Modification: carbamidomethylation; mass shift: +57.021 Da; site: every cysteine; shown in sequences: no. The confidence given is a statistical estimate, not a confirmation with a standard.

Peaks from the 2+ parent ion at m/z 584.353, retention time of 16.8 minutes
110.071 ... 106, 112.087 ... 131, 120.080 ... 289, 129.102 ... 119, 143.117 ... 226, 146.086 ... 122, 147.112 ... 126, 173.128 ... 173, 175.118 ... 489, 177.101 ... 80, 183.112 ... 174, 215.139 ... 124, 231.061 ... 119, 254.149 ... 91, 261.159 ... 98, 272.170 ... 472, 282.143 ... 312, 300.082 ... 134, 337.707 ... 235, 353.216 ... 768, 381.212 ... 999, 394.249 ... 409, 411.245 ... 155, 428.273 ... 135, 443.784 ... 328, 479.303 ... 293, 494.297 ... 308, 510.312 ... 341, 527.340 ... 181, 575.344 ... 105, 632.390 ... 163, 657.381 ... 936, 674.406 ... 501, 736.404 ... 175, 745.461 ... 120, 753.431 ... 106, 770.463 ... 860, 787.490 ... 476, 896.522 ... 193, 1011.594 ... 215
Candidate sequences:
* (-17.03)-QVAVLFVRPR | 0.99
Modified residues: cyclisation to pyroglutamate on the N-terminus
Chemical formula: C55H90N16O12
Theoretical neutral mass: 1166.6924 Da
Cleavages seen: 8 of 9
Protein: Malate synthase (masA, Q8T2K9)
Position in protein: 155-164
Taxon: Dictyostelium discoideum
Neutral mass: 1166.691 Da
Residues whose order the peaks leave open: Q1-V2
Interpreted peaks:
110.071 ... 106 none, 112.087 ... 131 immonium R-NH3, 120.080 ... 289 immonium F, 129.102 ... 119 none, 143.117 ... 226 none, 146.086 ... 122 none, 147.112 ... 126 none, 173.128 ... 173 none, 175.118 ... 489 y1, 177.101 ... 80 none, 183.112 ... 174 a2, 215.139 ... 124 none, 231.061 ... 119 none, 254.149 ... 91 a3, 261.159 ... 98 internal LF, 272.170 ... 472 y2, 282.143 ... 312 b3, 300.082 ... 134 none, 337.707 ... 235 y5++, 353.216 ... 768 a4, 381.212 ... 999 b4, 394.249 ... 409 y6++, 411.245 ... 155 y3-NH3, 428.273 ... 135 y3, 443.784 ... 328 y7++, 479.303 ... 293 y8++, 494.297 ... 308 b5, 510.312 ... 341 y4-NH3, 527.340 ... 181 y4, 575.344 ... 105 parent-H2O++, 632.390 ... 163 none, 657.381 ... 936 y5-NH3, 674.406 ... 501 y5, 736.404 ... 175 none, 745.461 ... 120 none, 753.431 ... 106 none, 770.463 ... 860 y6-NH3, 787.490 ... 476 y6, 896.522 ... 193 b8, 1011.594 ... 215 none

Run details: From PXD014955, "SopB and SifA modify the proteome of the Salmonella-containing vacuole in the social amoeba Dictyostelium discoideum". Organisms in this study: Dictyostelium discoideum and Salmonella enterica subsp. enterica serovar Typhimurium str. 14028S. Sample conditions: fraction: gel slice 5. The enzyme used for digestion was trypsin. For these measurements the instrument was Q Exactive and fragmentation was done by HCD.